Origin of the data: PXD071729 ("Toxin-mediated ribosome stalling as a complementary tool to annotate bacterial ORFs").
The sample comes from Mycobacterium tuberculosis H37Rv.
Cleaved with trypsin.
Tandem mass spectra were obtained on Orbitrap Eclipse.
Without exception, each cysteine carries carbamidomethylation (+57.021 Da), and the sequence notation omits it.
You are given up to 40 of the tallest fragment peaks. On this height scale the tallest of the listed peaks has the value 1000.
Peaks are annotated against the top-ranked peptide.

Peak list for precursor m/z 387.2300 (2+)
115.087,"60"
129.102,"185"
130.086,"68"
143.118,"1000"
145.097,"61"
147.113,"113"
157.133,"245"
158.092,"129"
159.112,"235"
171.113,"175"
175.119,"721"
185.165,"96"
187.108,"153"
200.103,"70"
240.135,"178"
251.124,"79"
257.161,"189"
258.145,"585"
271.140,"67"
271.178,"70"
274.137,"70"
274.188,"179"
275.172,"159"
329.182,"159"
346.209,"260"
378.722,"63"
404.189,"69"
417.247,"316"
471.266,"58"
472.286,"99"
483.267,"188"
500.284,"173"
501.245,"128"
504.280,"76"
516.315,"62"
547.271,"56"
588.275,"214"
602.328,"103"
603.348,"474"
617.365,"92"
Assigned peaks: y1 at 147.113 | y2 at 275.172 | y3 at 346.209 | y4 at 417.247 | y5 at 516.315 | y6 at 603.348 | b2 at 171.113 | b3 at 258.145 | y1-18 at 129.102 | y1-17 at 130.086 | y2-18 at 257.161 | y3-17 at 329.182 | b3-18 at 240.135 | a2 at 143.118 | internal-VS-28 at 159.112 | internal-VS at 187.108 | internal-AQ at 200.103 | internal-AAQ at 271.140
Putative peptide: AVSVAAQK 0.99
Monoisotopic mass: 772.4443 Da
Bonds covered: 6 of 7
Protein match: Conserved protein (Rv0078B, I6X8G2)
Observed mass: 772.445 Da